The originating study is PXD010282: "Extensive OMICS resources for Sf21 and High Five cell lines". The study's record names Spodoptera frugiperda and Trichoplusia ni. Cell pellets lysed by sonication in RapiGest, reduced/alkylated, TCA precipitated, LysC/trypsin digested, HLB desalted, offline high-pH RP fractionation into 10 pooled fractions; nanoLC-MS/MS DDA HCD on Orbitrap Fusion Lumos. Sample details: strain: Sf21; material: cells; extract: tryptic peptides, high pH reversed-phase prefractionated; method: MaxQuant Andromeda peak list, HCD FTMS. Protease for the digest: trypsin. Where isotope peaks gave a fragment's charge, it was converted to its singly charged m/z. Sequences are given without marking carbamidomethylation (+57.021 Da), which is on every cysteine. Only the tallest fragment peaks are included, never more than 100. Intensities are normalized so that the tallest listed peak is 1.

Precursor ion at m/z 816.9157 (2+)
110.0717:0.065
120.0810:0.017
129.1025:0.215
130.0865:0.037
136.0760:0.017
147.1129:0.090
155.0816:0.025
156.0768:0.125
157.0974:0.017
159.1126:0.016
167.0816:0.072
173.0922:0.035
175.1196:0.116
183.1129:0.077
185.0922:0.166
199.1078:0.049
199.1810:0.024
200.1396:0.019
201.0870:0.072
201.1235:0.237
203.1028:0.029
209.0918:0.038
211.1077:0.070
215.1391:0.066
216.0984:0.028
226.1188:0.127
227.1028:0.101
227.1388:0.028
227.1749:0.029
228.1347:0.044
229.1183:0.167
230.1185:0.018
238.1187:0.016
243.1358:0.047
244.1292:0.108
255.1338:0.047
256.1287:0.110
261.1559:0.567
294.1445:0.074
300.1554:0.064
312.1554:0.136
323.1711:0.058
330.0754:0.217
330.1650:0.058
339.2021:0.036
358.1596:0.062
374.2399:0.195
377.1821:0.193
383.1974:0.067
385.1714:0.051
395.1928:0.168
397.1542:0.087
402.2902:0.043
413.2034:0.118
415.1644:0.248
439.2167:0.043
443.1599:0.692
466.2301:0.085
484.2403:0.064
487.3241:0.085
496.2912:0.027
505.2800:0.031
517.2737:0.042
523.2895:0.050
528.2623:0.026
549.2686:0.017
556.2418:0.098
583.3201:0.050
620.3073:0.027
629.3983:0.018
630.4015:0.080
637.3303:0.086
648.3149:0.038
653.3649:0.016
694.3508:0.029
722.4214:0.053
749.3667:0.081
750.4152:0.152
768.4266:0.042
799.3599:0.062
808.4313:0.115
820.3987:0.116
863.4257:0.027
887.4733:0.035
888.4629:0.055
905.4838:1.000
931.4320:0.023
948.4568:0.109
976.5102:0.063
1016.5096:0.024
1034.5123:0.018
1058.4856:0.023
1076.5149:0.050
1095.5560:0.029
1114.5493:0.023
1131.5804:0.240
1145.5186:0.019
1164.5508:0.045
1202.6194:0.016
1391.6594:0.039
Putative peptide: EVTTAPEPPQSLNLH
Estimated confidence: very strong
Cleavages seen: 9 of 14
Source protein: Protein LSM12 (LOC126911831, A0A2H1VXJ0)
Position in protein: 71-85
Organism: Spodoptera frugiperda
Labelled peaks: 905.4838 y8, 1131.5804 y10, 201.1235 a2, 395.1928 int APEP, 229.1183 b2, 312.1554 b3-H2O, 156.0768 y1, 413.2034 b4-H2O, 808.4313 y7, 637.3303 int PPQSLN, 211.1077 b2-H2O, 110.0717 imm H, 484.2403 b5-H2O, 323.1711 int PPQ, 330.1650 b3, 888.4629 y8-NH3, 583.3201 y5, 523.2895 int PPQSL, 887.4733 y8-H2O, 694.3508 y6-NH3, 496.2912 y4, 1016.5096 y9-H2O, 1114.5493 y10-NH3, 549.2686 int PEPPQ, 653.3649 int PQSLNL, 1202.6194 y11